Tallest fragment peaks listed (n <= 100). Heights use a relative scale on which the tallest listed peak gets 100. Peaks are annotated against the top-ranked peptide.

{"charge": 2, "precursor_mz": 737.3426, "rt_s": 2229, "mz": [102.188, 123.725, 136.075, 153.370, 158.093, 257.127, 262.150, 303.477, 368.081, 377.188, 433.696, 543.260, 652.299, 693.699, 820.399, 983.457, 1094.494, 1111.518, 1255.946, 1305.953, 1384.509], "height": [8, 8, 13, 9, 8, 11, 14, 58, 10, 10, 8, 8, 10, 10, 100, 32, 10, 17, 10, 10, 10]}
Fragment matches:
262.150	y2 +SR
652.299	y5 +FQD
820.399	y7 +PA
983.457	y8 +Y
1111.518	y9 +Q
158.093	y1-NH3
1094.494	y9-NH3
136.075	imm. Y
Call: YAQQYPAFQDSR
Confidence: 90%
Mods: none
Explained intensity: 55%
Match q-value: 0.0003
Organism: Drosophila melanogaster
Neutral mass: 1472.671 Da
Order not shown by the fragments: Y1-Q3, P6-A7, F8-D10, S11-R12

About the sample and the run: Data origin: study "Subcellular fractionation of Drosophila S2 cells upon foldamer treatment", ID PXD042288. Sample origin: Drosophila melanogaster. The sample: material: cultured cells; medium: Schneider's Drosophila medium; time: 48 h. enzyme=trypsin. Note that the data were acquired on Q Exactive HF with HCD fragmentation.